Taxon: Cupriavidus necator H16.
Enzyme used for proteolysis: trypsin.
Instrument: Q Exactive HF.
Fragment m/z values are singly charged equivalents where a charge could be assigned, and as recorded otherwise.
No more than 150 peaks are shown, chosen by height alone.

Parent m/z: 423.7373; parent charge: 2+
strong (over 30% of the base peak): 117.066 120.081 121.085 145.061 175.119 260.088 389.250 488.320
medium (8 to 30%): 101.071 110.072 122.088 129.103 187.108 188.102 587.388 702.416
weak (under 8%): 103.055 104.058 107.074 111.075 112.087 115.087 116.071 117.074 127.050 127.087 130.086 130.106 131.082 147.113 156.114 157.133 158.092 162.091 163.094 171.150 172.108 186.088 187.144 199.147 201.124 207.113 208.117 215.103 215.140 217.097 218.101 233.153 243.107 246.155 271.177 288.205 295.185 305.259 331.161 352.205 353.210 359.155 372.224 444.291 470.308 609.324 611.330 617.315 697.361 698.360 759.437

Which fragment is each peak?
175.119 y1 +R
288.205 y2 +I
389.250 y3 +T
488.320 y4 +V
587.388 y5 +V
702.416 y6 +D
759.437 y7 +G
145.061 b2 +SG
260.088 b3 +D
359.155 b4 +V
158.092 y1-17
271.177 y2-17
372.224 y3-17
470.308 y4-18
127.050 b2-18
117.066 a2
331.161 a4
187.108 internal-DV-28
187.144 internal-TI-28
201.124 internal-VT
215.103 internal-DV
215.140 internal-TI
112.087 Imm-R-17

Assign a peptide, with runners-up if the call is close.
SGDVVTIR (confidence 99%)

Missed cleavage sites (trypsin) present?
No site was missed.

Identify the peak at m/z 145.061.
It is b2 at m/z 145.061: the first 2 residues (SG), charge 1+.

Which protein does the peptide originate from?
Small ribosomal subunit protein uS4 (rpsD, Q0K644), residues 140 to 147.